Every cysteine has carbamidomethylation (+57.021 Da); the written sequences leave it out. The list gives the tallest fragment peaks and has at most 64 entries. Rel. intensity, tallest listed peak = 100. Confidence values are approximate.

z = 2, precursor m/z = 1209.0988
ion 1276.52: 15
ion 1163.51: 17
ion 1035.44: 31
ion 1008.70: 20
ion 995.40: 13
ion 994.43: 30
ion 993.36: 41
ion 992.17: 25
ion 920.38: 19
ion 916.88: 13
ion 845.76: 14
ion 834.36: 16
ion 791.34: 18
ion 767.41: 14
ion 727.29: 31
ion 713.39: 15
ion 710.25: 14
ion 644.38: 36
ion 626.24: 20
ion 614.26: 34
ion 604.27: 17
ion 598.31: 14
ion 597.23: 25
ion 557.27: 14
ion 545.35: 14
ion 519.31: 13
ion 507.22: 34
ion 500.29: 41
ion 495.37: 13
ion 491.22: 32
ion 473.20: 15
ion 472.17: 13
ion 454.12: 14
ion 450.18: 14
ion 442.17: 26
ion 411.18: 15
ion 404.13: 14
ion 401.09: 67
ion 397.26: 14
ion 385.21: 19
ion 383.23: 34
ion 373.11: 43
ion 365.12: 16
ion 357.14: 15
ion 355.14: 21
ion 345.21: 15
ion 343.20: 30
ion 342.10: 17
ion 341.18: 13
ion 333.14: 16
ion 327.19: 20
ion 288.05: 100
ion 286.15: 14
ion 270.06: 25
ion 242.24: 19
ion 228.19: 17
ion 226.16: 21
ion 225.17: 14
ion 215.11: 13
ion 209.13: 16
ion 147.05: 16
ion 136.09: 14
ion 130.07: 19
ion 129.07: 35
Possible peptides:
1. DGDIVNIDVTVIKDEFHGDTSK (confident, 99%)
Calculated mass: 2416.1758 Da
Precursor error: +3.0 ppm
Bonds covered: 14 of 21
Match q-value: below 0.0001
Assignments:
ion 1276.52: 15 y11
ion 1163.51: 17 y10
ion 1035.44: 31 y9
ion 1008.70: 20 ?
ion 995.40: 13 ?
ion 994.43: 30 ?
ion 993.36: 41 ?
ion 992.17: 25 ?
ion 920.38: 19 y8
ion 916.88: 13 ?
ion 845.76: 14 ?
ion 834.36: 16 ?
ion 791.34: 18 y7
ion 767.41: 14 ?
ion 727.29: 31 b7
ion 713.39: 15 ?
ion 710.25: 14 b7-NH3
ion 644.38: 36 y6
ion 626.24: 20 y6-H2O
ion 614.26: 34 b6
ion 604.27: 17 ?
ion 598.31: 14 ?
ion 597.23: 25 b6-NH3
ion 557.27: 14 ?
ion 545.35: 14 ?
ion 519.31: 13 ?
ion 507.22: 34 y5
ion 500.29: 41 b5
ion 495.37: 13 ?
ion 491.22: 32 ?
ion 473.20: 15 ?
ion 472.17: 13 a5
ion 454.12: 14 ?
ion 450.18: 14 y4
ion 442.17: 26 ?
ion 411.18: 15 ?
ion 404.13: 14 ?
ion 401.09: 67 b4
ion 397.26: 14 ?
ion 385.21: 19 ?
ion 383.23: 34 b4-H2O
ion 373.11: 43 ?
ion 365.12: 16 ?
ion 357.14: 15 ?
ion 355.14: 21 ?
ion 345.21: 15 ?
ion 343.20: 30 ?
ion 342.10: 17 ?
ion 341.18: 13 ?
ion 333.14: 16 ?
ion 327.19: 20 ?
ion 288.05: 100 b3
ion 286.15: 14 ?
ion 270.06: 25 b3-H2O
ion 242.24: 19 ?
ion 228.19: 17 ?
ion 226.16: 21 ?
ion 225.17: 14 ?
ion 215.11: 13 ?
ion 209.13: 16 ?
ion 147.05: 16 y1
ion 136.09: 14 ?
ion 130.07: 19 ?
ion 129.07: 35 y1-H2O

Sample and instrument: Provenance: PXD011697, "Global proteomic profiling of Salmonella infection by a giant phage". The sample analysed here came from Salmonella phage SPN3US. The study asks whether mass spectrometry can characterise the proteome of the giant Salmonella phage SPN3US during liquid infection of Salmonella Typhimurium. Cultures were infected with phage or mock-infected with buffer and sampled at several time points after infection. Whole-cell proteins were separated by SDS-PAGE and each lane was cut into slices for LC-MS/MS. The sample: material: cells; medium: M9CA medium with glucose. The peptides come from proteins digested with trypsin. The experiment used Orbitrap Fusion Lumos as its mass spectrometer. Expect fragment mass errors of up to 0.5 m/z.